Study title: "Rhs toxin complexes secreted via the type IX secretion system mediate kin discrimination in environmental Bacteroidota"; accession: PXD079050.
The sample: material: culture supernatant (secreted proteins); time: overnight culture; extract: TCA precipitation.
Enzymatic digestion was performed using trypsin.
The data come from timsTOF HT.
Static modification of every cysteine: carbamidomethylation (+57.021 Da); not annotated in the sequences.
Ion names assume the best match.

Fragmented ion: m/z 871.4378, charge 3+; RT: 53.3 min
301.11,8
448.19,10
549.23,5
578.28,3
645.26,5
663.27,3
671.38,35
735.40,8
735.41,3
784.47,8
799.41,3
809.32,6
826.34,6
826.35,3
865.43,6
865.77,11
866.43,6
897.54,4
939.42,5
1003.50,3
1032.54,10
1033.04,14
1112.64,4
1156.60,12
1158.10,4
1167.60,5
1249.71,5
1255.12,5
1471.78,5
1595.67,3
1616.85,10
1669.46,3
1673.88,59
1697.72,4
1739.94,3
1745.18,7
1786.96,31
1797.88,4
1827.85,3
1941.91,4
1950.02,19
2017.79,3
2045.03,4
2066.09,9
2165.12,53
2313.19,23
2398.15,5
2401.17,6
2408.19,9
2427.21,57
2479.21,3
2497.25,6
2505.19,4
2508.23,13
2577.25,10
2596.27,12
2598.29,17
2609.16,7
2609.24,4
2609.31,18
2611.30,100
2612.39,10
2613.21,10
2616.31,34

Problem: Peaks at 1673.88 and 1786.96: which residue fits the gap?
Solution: The spacing of 113.08 matches leucine or isoleucine (L/I), whose residue mass is 113.08.

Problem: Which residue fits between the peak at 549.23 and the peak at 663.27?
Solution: The peaks are 114.04 apart, matching asparagine (N) with residue mass 114.04.

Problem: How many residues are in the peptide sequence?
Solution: 23 amino acid residues.

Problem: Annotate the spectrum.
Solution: {"671.38": "y6", "784.47": "y7", "897.54": "y8", "1112.64": "y10", "1249.71": "y11", "735.40": "y13 2+", "1616.85": "y14", "1673.88": "y15", "1786.96": "y16", "1950.02": "y17", "1032.54": "y18 2+", "2165.12": "y19", "1156.60": "y20 2+", "2427.21": "y21", "301.11": "b3", "448.19": "b4", "549.23": "b5", "663.27": "b6", "826.34": "b7", "939.42": "b8", "1941.91": "b17", "645.26": "b6-H2O", "809.32": "b7-NH3", "1697.72": "b15-H2O", "865.43": "prec-H2O 3+", "865.77": "prec-NH3 3+", "1033.04": "y18 2+ 13C"}

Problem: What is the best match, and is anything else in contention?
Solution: NADFTNYIGFGYHNTLLPSAIQR
Confidence: 0.99

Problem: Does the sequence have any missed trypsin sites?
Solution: Zero.